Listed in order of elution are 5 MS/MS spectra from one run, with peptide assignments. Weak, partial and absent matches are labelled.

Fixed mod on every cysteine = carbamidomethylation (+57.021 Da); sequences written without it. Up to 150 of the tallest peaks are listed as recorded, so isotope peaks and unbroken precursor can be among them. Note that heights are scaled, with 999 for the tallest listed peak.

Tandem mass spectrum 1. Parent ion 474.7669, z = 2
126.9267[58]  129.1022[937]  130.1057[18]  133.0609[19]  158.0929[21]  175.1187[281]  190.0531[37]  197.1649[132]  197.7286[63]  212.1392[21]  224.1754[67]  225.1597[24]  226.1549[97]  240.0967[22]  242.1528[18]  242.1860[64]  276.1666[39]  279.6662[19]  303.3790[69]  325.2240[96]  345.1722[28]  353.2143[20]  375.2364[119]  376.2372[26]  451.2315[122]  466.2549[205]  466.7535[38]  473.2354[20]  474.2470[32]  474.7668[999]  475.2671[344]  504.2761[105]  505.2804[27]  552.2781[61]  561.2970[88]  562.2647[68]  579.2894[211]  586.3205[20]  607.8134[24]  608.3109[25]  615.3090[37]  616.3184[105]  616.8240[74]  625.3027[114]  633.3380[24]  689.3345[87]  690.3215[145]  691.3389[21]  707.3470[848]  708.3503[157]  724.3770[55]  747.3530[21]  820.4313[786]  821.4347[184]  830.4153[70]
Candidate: KLQQFER
Conf.: fairly confident
Error: +0.4 ppm | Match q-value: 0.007
Marked peaks:
y1-NH3: 158.0929
y1: 175.1187
b2-H2O: 224.1754
b2-NH3: 225.1597
b2: 242.1860
y5-H2O^2: 345.1722
b3-NH3: 353.2143
y3: 451.2315
parent-NH3^2: 466.2549
parent-NH3^2 M+1: 466.7535
parent^2: 474.7668
parent^2 M+1: 475.2671
y4-NH3: 562.2647
y4: 579.2894
y5-H2O: 689.3345
y5-NH3: 690.3215
y5: 707.3470
y5 M+1: 708.3503
y6: 820.4313
y6 M+1: 821.4347

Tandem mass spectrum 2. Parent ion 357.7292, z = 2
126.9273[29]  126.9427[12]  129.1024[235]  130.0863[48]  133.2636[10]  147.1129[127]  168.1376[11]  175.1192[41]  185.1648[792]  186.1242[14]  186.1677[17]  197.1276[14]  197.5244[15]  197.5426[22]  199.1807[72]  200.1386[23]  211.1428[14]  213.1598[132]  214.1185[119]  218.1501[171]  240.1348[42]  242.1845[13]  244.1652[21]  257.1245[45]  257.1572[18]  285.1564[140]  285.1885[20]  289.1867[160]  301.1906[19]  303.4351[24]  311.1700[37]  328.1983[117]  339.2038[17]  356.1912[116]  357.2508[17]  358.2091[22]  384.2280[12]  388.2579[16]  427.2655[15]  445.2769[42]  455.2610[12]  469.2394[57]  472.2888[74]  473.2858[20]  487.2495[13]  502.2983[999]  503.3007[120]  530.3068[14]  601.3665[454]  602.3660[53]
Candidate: IVGGVAAK
Conf.: confident
Error: +0.4 ppm | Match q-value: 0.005
Marked peaks:
y1-H2O: 129.1024
y1-NH3: 130.0863
y1: 147.1129
a2: 185.1648
a2 M+1: 186.1677
y2-H2O: 200.1386
b2: 213.1598
internal VGG: 214.1185
y2: 218.1501
a3: 242.1845
internal GGVA: 285.1564
y3: 289.1867
y7^2: 301.1906
y4: 388.2579
y5: 445.2769
y6: 502.2983
y6 M+1: 503.3007
y7: 601.3665
y7 M+1: 602.3660

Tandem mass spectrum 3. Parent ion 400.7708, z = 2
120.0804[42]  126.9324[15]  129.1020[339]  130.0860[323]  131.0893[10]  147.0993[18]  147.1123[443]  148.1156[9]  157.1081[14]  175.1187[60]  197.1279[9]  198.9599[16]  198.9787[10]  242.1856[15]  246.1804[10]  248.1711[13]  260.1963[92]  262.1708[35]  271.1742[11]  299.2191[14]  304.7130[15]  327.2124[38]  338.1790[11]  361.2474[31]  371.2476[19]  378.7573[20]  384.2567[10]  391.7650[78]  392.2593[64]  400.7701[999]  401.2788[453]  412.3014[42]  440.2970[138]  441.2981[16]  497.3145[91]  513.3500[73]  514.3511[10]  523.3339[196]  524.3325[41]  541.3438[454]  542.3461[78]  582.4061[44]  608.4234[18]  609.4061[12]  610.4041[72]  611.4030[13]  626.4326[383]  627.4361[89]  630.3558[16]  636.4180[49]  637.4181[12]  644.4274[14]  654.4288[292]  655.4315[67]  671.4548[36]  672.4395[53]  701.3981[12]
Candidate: RGILTLK
Conf.: leaning
Marked peaks:
y1-H2O: 129.1020
y1-NH3: 130.0860
y1-NH3 M+1: 131.0893
y1: 147.1123
y1 M+1: 148.1156
y2-H2O: 242.1856
y2: 260.1963
b5-H2O^2: 262.1708
b5^2: 271.1742
a3: 299.2191
b3: 327.2124
y3: 361.2474
parent-H2O^2: 391.7650
parent-NH3^2: 392.2593
parent^2: 400.7701
a4: 412.3014
b4: 440.2970
b4 M+1: 441.2981
a5: 513.3500
a5 M+1: 514.3511
b5-H2O: 523.3339
b5-H2O M+1: 524.3325
b5: 541.3438
b5 M+1: 542.3461
a6: 626.4326
a6 M+1: 627.4361
b6-H2O: 636.4180
b6-H2O M+1: 637.4181
y6: 644.4274
b6: 654.4288
b6 M+1: 655.4315

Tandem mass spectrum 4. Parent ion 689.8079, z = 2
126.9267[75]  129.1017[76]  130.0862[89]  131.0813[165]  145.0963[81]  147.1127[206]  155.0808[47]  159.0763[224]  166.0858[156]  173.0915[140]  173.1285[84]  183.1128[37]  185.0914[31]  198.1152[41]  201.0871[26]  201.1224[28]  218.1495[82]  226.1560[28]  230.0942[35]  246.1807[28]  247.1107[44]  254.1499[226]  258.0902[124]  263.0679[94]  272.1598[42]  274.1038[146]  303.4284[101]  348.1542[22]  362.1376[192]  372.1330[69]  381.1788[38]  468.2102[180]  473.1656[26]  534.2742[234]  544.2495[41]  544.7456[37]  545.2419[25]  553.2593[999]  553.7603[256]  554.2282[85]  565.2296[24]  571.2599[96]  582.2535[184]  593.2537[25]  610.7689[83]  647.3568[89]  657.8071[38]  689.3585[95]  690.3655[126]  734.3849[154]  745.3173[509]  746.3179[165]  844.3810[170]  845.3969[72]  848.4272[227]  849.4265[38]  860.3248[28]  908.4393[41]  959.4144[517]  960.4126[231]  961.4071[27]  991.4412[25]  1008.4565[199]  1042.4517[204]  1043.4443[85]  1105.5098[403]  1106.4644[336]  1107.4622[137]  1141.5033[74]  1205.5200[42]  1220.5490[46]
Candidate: none found

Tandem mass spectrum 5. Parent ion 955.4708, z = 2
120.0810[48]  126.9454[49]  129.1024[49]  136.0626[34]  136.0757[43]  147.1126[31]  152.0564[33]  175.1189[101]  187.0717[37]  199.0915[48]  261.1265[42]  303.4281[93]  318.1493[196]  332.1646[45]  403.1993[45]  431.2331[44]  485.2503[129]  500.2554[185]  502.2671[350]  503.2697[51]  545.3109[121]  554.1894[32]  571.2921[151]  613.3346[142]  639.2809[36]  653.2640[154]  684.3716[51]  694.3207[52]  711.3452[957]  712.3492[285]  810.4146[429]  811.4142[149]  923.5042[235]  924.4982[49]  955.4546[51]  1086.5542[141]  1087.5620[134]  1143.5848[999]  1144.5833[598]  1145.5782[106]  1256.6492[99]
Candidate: unknown

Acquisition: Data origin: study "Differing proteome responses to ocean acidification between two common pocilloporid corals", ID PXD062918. Sample: Stylophora pistillata. Sample conditions: material: whole body tissue; treatment: seawater pCO2 ~940 ppm; time: 62 days; medium: seawater at 28 C; method: Q Exactive HF, label-free. Enzymatic digestion was performed using trypsin. Which fragmentation method? HCD.